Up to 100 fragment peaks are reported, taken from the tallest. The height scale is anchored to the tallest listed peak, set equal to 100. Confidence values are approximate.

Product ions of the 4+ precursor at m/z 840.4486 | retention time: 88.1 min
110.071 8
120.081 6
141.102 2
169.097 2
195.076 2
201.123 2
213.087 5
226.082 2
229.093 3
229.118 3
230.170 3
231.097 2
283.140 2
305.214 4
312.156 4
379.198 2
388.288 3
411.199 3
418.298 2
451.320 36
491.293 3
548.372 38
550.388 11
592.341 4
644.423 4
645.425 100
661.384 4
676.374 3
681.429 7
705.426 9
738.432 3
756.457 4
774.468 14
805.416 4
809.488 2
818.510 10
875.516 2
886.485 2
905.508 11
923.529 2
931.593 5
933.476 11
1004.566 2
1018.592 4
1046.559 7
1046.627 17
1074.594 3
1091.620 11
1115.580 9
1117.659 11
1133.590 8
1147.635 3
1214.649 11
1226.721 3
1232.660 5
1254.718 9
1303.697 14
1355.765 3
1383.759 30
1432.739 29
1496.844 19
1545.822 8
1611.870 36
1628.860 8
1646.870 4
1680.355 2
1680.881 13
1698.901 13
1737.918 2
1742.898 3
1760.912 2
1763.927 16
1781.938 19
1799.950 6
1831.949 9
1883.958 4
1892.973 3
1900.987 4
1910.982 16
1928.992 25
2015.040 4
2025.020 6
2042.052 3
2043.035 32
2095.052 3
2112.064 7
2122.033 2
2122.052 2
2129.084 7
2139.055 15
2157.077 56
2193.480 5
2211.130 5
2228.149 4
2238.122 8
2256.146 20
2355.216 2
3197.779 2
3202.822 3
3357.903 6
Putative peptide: (+304.21)-WTILLDAHEIDSTENNVVETEPPK(+304.21), 99%
Backbone bonds with an ion: 23 of 23
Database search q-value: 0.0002
From protein: Diacylglycerol kinase theta (Dgkq, D3ZEY4)
Residues the ladder does not order: none
Peak annotations: 110.07: imm. H | 201.12: internal LD-CO | 213.09: internal TE-H2O | 229.09: internal NN | 229.12: internal LD | 231.10: internal TE | 305.21: cleaved tag | 451.32: y1 | 491.29: b1 | 548.37: y2 | 592.34: b2 | 645.43: y3 | 705.43: b3 | 756.46: y4-H2O | 774.47: y4 | 818.51: b4 | 875.52: y5 | 931.59: b5 | 1004.57: y6 | 1046.63: b6 | 1117.66: b7 | 1226.72: a8 | 1254.72: b8 | 1355.77: a9 | 1383.76: b9 | 1496.84: b10 | 1611.87: b11 | 1680.88: b12-H2O | 1698.90: b12 | 1781.94: b13-H2O | 1799.95: b13 | 1900.99: a14 | 1910.98: b14-H2O | 1928.99: b14 | 2015.04: a15 | 2025.02: b15-H2O | 2043.04: b15 | 2129.08: a16 | 2139.06: b16-H2O | 2157.08: b16 | 2228.15: a17 | 2238.12: b17-H2O | 2256.15: b17 | 2355.22: b18

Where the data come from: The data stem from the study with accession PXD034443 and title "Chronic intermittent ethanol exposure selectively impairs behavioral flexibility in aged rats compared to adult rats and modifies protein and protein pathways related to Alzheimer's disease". Species of origin: Rattus norvegicus. Digestion protease: trypsin. Instrument: Q Exactive HF.